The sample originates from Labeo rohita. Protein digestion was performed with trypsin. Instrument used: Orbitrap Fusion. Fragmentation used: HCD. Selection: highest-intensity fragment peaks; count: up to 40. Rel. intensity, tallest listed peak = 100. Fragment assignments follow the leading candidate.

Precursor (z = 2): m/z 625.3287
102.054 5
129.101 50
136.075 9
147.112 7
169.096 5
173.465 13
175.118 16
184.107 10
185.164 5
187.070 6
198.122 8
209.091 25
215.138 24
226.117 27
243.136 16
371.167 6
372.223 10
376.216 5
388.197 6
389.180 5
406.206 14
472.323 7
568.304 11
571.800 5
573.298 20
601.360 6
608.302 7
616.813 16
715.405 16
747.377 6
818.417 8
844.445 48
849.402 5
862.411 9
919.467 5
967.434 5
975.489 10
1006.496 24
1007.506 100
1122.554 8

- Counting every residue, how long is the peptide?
  The peptide has 10 residues.

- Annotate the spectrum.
  y1 +R (175.12), y4 +LAL (472.32), y5 +E (601.36), y6 +N (715.41), y7 +E (844.45), y8 +Y (1007.51), y9++ +K (568.30), b3 +NKY (406.21), b2-NH3 (226.12), b3-H2O (388.20), b3-NH3 (389.18), precursor-NH3++ (616.81), Imm-E (102.05), Imm-Y (136.08)

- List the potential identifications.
  NKYENELALR (0.99)

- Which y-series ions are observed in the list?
  y1, y4, y5, y6, y7, y8 and y9.

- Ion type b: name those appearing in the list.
  b3.

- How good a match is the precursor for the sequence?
  From the calculated m/z, 625.3304, an error of -2.7 ppm follows.